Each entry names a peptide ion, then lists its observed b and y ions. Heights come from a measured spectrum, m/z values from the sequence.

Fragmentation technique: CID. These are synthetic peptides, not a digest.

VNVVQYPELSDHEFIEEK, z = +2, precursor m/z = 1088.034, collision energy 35
313.187 2 b3
405.198 2 y3
412.255 3 b4
518.282 3 y4
540.314 4 b5
665.350 6 y5
703.377 16 b6
736.849 5 y12^2
794.393 4 y6
818.380 6 y13^2
882.410 6 y14^2
929.473 1 b8
931.452 19 y7
981.478 9 y16^2
1014.981 2 b17^2
1038.500 2 y17^2
1042.557 5 b9
1046.479 7 y8
1133.511 14 y9
1244.616 1 b11
1246.595 7 y10
1375.638 3 y11
1381.675 2 b12
1472.690 100 y12
1510.717 5 b13
1635.754 28 y13
1657.786 4 b14
1763.812 6 y14
1770.870 7 b15
1862.881 1 y15
1899.912 4 b16

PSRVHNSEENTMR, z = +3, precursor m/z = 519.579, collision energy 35
175.119 12 y1
289.164 50 b5^2
306.159 12 y2
341.193 6 b3
346.185 100 b6^2
389.701 88 b7^2
407.207 25 y3
433.687 6 y7^2
440.262 31 b4
454.223 94 b8^2
490.709 31 y8^2
559.238 19 y9^2
575.765 19 b10^2
577.320 81 b5
608.772 6 y10^2
626.289 19 b11^2
650.293 88 y5
686.823 12 y11^2
691.363 12 b6
691.810 19 b12^2
730.339 50 y12^2
779.335 75 y6
866.367 56 y7
980.410 19 y8

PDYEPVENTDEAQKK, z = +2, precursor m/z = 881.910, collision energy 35
275.208 1 y2
376.150 12 b3
403.266 2 y3
474.303 6 y4
505.193 29 b4
602.246 2 b5
603.346 17 y5
629.817 31 y11^2
694.339 5 y12^2
701.314 7 b6
718.373 4 y6
775.870 57 y13^2
808.857 2 b14^2
819.421 9 y7
830.357 11 b7
833.384 10 y14^2
933.464 20 y8
944.400 2 b8
1045.447 2 b9
1062.506 15 y9
1160.474 11 b10
1161.575 11 y10
1258.627 100 y11
1289.517 4 b11
1360.554 2 b12
1387.670 7 y12
1488.613 4 b13
1550.733 2 y13
1616.708 3 b14

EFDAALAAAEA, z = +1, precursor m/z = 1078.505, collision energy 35
534.219 1 b5
545.293 1 y6
647.304 5 b6
718.341 13 b7
789.378 36 b8
860.415 62 b9
989.457 100 b10

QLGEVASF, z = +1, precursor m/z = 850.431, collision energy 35
299.171 3 b3
324.155 5 y3
423.224 4 y4
428.214 10 b4
527.282 28 b5
552.266 4 y5
598.320 77 b6
609.288 9 y6
685.352 100 b7
722.372 5 y7

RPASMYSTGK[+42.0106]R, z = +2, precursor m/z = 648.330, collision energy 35
254.161 7 b2
272.139 2 b5^2
325.198 3 b3
345.224 4 y2
353.671 2 b6^2
397.187 2 b7^2
402.246 4 y3
412.230 4 b4
442.718 2 y7^2
447.711 2 b8^2
476.221 2 b9^2
486.234 9 y8^2
503.294 6 y4
521.753 4 y9^2
543.271 27 b5
561.274 8 b10^2
570.279 15 y10^2
590.326 14 y5
706.334 23 b6
753.389 11 y6
793.366 20 b7
884.429 7 y7
894.414 18 b8
951.435 24 b9
971.461 21 y8
1042.499 20 y9
1121.541 43 b10
1139.551 100 y10

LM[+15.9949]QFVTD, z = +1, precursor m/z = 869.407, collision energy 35
261.127 1 b2
389.185 7 b3
536.254 20 b4
609.288 13 y5
635.322 100 b5
736.370 41 b6